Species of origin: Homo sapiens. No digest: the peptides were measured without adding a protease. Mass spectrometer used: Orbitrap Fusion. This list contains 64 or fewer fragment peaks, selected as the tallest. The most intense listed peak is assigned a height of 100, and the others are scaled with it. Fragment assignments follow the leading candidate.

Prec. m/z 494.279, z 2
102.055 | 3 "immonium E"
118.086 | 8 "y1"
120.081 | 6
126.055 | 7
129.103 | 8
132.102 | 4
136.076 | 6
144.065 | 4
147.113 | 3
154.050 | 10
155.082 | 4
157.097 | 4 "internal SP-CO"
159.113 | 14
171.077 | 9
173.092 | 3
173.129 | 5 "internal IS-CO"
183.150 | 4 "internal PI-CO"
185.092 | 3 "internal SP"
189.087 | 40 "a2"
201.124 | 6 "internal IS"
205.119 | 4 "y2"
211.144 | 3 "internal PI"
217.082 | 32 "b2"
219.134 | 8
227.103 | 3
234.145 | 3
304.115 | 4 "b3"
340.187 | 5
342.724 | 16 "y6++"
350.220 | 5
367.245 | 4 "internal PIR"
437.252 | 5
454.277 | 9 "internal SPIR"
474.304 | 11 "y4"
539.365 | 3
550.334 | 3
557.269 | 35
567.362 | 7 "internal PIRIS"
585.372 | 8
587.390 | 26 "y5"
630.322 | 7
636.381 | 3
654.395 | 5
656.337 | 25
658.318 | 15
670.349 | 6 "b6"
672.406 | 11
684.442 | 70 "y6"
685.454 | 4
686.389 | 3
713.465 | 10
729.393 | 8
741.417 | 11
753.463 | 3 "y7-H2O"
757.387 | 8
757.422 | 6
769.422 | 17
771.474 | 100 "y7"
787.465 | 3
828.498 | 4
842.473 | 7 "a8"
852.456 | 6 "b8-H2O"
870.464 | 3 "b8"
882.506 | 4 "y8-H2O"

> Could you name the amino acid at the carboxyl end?
V (valine).

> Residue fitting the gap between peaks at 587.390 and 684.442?
A residue mass of 97.053, that of proline (P), matches the observed gap of 97.052.

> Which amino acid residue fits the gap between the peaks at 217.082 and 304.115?
The interval measures 87.033 and matches serine (S), residue mass 87.032.

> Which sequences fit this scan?
SESPIRISV
Est. probability: 99%
Lower-ranked matches: none

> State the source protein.
Pro-neuregulin-1, membrane-bound isoform (NRG1, Q02297), residues 150 to 158.